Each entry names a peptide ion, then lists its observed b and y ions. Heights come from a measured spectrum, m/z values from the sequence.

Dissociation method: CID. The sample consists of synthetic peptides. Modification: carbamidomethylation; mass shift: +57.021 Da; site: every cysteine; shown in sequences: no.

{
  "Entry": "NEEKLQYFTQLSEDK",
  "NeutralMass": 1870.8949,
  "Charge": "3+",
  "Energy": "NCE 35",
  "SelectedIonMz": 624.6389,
  "mass_to_charge": [244.093, 262.140, 360.182, 371.690, 373.135, 391.182, 410.706, 453.222, 478.214, 484.240, 501.230, 526.756, 565.772, 577.280, 591.298, 614.314, 641.309, 686.343, 697.851, 719.357, 741.367, 742.373, 750.391, 805.888, 814.912, 820.405, 863.402, 879.433, 905.436, 967.473, 1052.505, 1130.536],
  "height": [7, 8, 3, 5, 4, 6, 8, 8, 29, 9, 3, 10, 11, 13, 22, 15, 9, 3, 23, 17, 12, 10, 11, 29, 100, 45, 7, 6, 10, 14, 4, 5],
  "ann": ["b2", "y2", "y6 2+", "b6 2+", "b3", "y3", "y7 2+", "b7 2+", "y4", "y8 2+", "b4", "b8 2+", "y9 2+", "b9 2+", "y5", "b5", "b10 2+", "y11 2+", "b11 2+", "y6", "b12 2+", "b6", "y12 2+", "b13 2+", "y13 2+", "y7", "b14 2+", "y14 2+", "b7", "y8", "b8", "y9"]
}

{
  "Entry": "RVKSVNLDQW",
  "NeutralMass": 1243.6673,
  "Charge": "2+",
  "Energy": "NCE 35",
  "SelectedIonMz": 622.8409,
  "mass_to_charge": [205.097, 256.177, 333.156, 342.711, 384.272, 399.253, 448.183, 456.767, 471.304, 495.256, 520.796, 544.790, 561.267, 570.372, 675.310, 684.415, 774.378, 797.499, 861.410, 912.526, 989.505, 1040.585],
  "height": [6, 8, 21, 4, 15, 7, 13, 38, 7, 9, 56, 1, 4, 21, 5, 18, 1, 34, 3, 100, 3, 14],
  "ann": ["y1", "b2", "y2", "b6 2+", "b3", "b7 2+", "y3", "b8 2+", "b4", "y8 2+", "b9 2+", "y9 2+", "y4", "b5", "y5", "b6", "y6", "b7", "y7", "b8", "y8", "b9"]
}

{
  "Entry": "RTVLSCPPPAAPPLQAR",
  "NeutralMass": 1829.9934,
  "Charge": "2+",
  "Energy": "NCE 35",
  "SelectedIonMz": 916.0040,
  "mass_to_charge": [357.224, 374.215, 412.243, 470.309, 487.299, 504.768, 509.296, 540.287, 557.341, 557.822, 575.805, 584.352, 624.332, 672.858, 681.404, 717.371, 729.400, 737.895, 752.441, 787.430, 793.430, 814.424, 823.478, 828.948, 837.953, 920.531, 1017.584, 1079.567, 1114.637, 1150.604, 1247.656, 1274.667, 1361.699, 1457.793, 1474.783, 1573.852, 1585.852, 1656.889, 1674.900],
  "height": [5, 4, 3, 3, 3, 5, 3, 5, 11, 7, 3, 5, 1, 8, 38, 32, 3, 3, 11, 3, 4, 7, 5, 3, 3, 4, 21, 15, 100, 90, 4, 12, 5, 8, 4, 5, 3, 11, 10],
  "ann": ["b3", "y3", "y8 2+", "b4", "y4", "b9 2+", "y10 2+", "b10 2+", "b5", "y11 2+", "b11 2+", "y5", "b12 2+", "b13 2+", "y6", "b6", "b14 2+", "y14 2+", "y7", "y15 2+", "b15 2+", "b7", "y8", "b16 2+", "y16 2+", "y9", "y10", "b10", "y11", "b11", "b12", "y12", "y13", "b14", "y14", "y15", "b15", "b16", "y16"]
}

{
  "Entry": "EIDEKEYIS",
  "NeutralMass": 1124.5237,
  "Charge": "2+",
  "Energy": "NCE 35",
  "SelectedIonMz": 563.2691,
  "mass_to_charge": [219.134, 243.134, 308.153, 320.171, 358.161, 372.674, 382.197, 442.206, 454.206, 487.203, 498.748, 510.748, 511.240, 615.298, 639.335, 744.341, 768.377, 883.404, 907.404, 1020.488],
  "height": [8, 10, 2, 1, 2, 2, 3, 6, 19, 4, 3, 100, 39, 3, 12, 3, 6, 29, 35, 19],
  "ann": ["y2", "b2", "b5 2+", "y5 2+", "b3", "b6 2+", "y3", "y7 2+", "b7 2+", "b4", "y8 2+", "b8 2+", "y4", "b5", "y5", "b6", "y6", "y7", "b7", "b8"]
}

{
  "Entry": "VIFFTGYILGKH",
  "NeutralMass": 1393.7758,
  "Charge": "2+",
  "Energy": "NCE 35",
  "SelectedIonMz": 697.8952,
  "mass_to_charge": [213.160, 341.193, 360.228, 394.227, 444.751, 454.277, 507.297, 518.285, 567.361, 591.819, 608.344, 648.361, 665.366, 730.425, 787.446, 828.429, 888.494, 941.513, 1035.562, 1054.597, 1111.619, 1182.631, 1239.714],
  "height": [4, 7, 7, 1, 4, 9, 2, 8, 7, 100, 3, 13, 2, 8, 27, 5, 32, 10, 21, 8, 3, 31, 5],
  "ann": ["b2", "y3", "b3", "y7 2+", "y8 2+", "y4", "b4", "y9 2+", "y5", "y10 2+", "b5", "y11 2+", "b6", "y6", "y7", "b7", "y8", "b8", "y9", "b9", "b10", "y10", "b11"]
}

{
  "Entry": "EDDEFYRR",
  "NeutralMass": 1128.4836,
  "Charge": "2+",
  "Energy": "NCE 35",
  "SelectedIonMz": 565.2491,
  "mass_to_charge": [175.119, 245.077, 321.180, 385.701, 443.214, 478.193, 494.283, 500.728, 641.352, 955.379],
  "height": [4, 3, 13, 59, 100, 3, 1, 22, 2, 7],
  "ann": ["y1", "b2", "y4 2+", "y5 2+", "y6 2+", "b7 2+", "y3", "y7 2+", "y4", "b7"]
}

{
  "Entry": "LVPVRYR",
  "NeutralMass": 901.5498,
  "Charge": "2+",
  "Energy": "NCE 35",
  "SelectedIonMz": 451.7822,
  "mass_to_charge": [175.119, 213.160, 338.182, 345.706, 395.240, 409.281, 565.382, 690.405, 728.445],
  "height": [4, 4, 8, 100, 7, 2, 2, 22, 2],
  "ann": ["y1", "b2", "y2", "y5 2+", "y6 2+", "b4", "b5", "y5", "b6"]
}